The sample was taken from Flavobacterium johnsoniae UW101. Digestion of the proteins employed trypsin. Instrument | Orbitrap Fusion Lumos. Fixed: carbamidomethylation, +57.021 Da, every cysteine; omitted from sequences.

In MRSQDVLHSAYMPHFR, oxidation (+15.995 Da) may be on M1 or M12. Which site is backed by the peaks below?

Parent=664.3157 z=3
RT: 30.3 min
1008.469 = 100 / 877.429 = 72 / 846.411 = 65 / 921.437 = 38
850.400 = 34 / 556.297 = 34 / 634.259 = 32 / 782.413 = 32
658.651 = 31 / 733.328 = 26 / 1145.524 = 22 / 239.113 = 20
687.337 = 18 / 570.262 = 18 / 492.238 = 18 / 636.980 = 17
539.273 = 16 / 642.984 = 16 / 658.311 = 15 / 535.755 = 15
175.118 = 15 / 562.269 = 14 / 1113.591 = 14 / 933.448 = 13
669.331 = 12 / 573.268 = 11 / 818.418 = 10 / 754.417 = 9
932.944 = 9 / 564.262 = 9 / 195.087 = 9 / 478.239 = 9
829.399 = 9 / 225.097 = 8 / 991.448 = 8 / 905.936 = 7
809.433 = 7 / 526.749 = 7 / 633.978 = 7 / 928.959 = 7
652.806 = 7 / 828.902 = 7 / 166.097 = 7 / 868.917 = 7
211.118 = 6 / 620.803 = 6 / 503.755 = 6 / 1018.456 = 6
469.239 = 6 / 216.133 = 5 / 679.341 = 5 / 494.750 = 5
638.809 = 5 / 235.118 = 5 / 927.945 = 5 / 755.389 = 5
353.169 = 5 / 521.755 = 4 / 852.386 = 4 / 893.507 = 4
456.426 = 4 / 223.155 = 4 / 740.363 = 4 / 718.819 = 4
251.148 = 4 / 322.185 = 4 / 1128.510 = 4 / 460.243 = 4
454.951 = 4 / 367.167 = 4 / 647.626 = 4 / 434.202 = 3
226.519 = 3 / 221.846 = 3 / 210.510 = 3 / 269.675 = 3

The modification is located at M1, i.e. M(ox)RSQDVLHSAYMPHFR. The evidence from b7 at 846.411, y6 at 850.400 and y8 at 1008.469 fits M1 and not M12.

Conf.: confident, 99%
Peak annotations: 1008.469 -> y8, 846.411 -> b7, 921.437 -> y7, 850.400 -> y6, 556.297 -> y4, 634.259 -> b5, 782.413 -> b7-CH4SO, 658.651 -> precursor-H2O+++ iso1, 733.328 -> b6, 1145.524 -> y9, 687.337 -> y5, 570.262 -> b5-CH4SO, 492.238 -> b8++, 539.273 -> y4-NH3, 642.984 -> precursor-CH4SO+++, 658.311 -> precursor-H2O+++, 535.755 -> b9++, 175.118 -> y1, 562.269 -> b10-H2O++, 669.331 -> b6-CH4SO, 573.268 -> y9++, 818.418 -> a7, 564.262 -> y9-H2O++, 225.097 -> int. HS, 991.448 -> y8-NH3, 526.749 -> b9-H2O++, 652.806 -> b11++, 620.803 -> y10-H2O++, 679.341 -> y11++, 235.118 -> int. PH, 223.155 -> int. LH-CO, 251.148 -> int. LH, 322.185 -> y2, 1128.510 -> y9-NH3, 367.167 -> b6++